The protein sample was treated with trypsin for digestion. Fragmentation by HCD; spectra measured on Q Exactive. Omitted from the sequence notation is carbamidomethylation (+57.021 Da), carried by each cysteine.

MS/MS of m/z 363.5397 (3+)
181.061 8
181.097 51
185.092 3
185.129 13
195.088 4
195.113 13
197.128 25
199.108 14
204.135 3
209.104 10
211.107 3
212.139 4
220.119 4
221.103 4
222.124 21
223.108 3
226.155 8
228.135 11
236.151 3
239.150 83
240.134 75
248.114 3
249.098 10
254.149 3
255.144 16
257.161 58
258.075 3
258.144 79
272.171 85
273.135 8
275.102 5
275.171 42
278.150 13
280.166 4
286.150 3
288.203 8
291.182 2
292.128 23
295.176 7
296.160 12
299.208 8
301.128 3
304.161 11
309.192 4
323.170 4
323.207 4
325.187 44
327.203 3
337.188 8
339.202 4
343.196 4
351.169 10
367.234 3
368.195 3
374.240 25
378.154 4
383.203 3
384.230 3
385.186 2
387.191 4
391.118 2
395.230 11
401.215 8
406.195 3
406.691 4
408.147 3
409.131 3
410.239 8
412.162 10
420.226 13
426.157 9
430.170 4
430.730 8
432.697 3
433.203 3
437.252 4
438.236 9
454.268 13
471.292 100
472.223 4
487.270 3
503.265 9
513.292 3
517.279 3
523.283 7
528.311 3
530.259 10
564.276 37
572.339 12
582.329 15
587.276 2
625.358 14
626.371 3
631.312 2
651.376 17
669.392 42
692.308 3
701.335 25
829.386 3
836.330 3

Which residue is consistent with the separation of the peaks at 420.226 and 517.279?
The peaks are 97.053 apart, matching proline (P) with residue mass 97.053.

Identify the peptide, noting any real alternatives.
YQKPTPVQK
Confidence: 0.90

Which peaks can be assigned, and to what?
236.151 (y4^2) | 257.161 (y2-18) | 258.144 (y2-17) | 275.102 (b2-17) | 275.171 (y2) | 278.150 (internal PTP-18) | 292.128 (b2) | 296.160 (internal PTP) | 309.192 (internal KPT-18) | 325.187 (internal PVQ) | 327.203 (internal KPT) | 374.240 (y3) | 395.230 (internal PTPV) | 420.226 (b3) | 454.268 (y4-17) | 471.292 (y4) | 517.279 (b4) | 523.283 (internal PTPVQ) | 572.339 (y5) | 651.376 (y6-18) | 669.392 (y6)